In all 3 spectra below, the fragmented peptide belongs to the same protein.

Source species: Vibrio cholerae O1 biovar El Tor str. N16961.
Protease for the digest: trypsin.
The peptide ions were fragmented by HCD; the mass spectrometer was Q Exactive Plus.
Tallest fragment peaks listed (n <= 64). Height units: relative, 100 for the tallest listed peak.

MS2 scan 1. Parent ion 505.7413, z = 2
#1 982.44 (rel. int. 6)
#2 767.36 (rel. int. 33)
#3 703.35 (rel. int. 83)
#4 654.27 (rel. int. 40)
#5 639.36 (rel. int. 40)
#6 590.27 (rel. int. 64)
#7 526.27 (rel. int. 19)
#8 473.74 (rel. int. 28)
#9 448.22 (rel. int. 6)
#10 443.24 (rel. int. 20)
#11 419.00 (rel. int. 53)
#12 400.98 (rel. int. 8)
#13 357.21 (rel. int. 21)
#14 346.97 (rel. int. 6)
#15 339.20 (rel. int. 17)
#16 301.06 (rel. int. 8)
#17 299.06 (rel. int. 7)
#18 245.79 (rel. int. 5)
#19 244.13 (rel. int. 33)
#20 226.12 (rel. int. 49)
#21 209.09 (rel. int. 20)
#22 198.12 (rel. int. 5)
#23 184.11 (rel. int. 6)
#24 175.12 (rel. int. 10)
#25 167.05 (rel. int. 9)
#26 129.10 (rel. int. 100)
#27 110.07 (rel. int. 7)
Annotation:
175.12  y1
654.27  y5
767.36  y6
448.22  y7++
244.13  b2
357.21  b3
443.24  y4-CH4SO
590.27  y5-CH4SO
703.35  y6-CH4SO
226.12  b2-H2O
339.20  b3-H2O
473.74  p-CH4SO++
Candidate: DKLM(ox)NM(ox)AR [almost certain, 99%]

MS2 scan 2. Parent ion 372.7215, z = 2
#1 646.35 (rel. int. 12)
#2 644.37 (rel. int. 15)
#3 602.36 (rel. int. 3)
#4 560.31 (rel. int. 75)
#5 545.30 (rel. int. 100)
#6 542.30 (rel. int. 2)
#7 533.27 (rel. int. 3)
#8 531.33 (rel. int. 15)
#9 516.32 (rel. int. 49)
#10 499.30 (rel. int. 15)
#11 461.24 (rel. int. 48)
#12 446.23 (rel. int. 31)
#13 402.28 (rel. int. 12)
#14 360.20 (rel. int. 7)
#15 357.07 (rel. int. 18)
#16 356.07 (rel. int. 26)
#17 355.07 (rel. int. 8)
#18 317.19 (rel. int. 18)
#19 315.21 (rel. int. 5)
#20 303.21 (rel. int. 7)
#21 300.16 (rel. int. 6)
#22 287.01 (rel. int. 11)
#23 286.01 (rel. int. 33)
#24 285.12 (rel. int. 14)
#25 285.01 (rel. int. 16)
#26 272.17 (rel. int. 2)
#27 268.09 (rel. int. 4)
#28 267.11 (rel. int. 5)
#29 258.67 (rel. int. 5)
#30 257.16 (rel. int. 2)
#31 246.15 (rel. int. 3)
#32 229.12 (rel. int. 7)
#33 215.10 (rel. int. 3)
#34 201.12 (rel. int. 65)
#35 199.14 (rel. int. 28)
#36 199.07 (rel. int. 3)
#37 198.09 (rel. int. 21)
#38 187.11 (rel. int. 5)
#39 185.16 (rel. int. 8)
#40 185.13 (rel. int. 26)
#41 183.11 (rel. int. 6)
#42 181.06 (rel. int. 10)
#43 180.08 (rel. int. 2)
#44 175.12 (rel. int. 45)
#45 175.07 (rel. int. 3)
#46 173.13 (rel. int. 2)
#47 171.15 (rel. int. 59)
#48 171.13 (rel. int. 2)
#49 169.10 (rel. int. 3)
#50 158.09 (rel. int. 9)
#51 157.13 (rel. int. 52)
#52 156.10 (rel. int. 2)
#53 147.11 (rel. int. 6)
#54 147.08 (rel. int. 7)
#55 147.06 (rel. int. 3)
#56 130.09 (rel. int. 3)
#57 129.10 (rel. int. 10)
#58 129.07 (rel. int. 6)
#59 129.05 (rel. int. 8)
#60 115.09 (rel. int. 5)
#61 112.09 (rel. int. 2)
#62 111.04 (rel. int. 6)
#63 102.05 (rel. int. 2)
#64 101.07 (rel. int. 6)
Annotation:
175.12  y1
246.15  y2
360.20  y3
461.24  y4
560.31  y5
185.13  b2
158.09  y1-NH3
542.30  y5-H2O
157.13  a2
112.09  immonium R-NH3
Candidate: ALVTNAR [almost certain, 99%]

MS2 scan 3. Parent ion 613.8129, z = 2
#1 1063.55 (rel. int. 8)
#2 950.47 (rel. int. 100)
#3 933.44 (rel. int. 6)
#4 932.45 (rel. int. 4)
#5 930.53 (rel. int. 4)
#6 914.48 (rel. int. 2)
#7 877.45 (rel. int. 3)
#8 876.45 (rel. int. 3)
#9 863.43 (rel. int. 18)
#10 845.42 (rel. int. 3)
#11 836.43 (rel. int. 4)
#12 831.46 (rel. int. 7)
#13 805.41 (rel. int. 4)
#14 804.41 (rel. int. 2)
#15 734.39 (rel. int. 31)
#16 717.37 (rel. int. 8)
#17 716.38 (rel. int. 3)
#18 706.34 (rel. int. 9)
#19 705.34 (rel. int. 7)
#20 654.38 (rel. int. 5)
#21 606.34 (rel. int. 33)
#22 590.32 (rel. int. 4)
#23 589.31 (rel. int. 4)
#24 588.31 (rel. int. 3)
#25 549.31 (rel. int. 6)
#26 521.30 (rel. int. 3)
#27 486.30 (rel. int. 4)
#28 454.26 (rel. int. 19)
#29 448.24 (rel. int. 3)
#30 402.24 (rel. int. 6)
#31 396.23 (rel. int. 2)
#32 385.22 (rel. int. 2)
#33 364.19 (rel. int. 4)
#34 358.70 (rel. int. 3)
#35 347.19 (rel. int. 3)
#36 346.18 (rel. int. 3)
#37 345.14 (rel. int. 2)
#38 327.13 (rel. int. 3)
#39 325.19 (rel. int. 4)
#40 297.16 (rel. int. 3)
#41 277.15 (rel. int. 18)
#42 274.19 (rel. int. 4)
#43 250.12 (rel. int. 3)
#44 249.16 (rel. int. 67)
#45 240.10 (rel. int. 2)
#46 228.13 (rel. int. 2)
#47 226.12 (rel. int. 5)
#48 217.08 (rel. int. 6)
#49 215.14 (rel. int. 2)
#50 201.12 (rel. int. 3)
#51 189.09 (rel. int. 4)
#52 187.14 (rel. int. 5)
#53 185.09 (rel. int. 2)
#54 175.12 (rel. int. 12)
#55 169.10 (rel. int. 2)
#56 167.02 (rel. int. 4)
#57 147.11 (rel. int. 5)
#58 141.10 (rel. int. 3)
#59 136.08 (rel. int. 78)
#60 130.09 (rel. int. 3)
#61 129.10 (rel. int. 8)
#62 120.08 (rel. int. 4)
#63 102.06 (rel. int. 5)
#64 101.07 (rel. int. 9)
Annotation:
175.12  y1
274.19  y2
402.24  y3
549.31  y4
606.34  y5
734.39  y6
863.43  y7
950.47  y8
1063.55  y9
277.15  b2
364.19  b3
385.22  y3-NH3
589.31  y5-NH3
717.37  y6-NH3
845.42  y7-H2O
932.45  y8-H2O
933.44  y8-NH3
346.18  b3-H2O
249.16  a2
189.09  internal-SE-CO
201.12  internal-LS
217.08  internal-SE
228.13  internal-QV
327.13  internal-SEQ-H2O
345.14  internal-SEQ
101.07  immonium Q
102.06  immonium E
120.08  immonium F
136.08  immonium Y
Candidate: YLSEQGFQVR [almost certain, 99%]

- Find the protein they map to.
  DNA-binding dual transcriptional regulator OmpR (VC_2714, Q9KNL8).

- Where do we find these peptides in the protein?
  YLSEQGFQVR (23-32), ALVTNAR (171-177), DKLMNMAR (183-190).

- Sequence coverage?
  25 of the 240 residues, or 10%.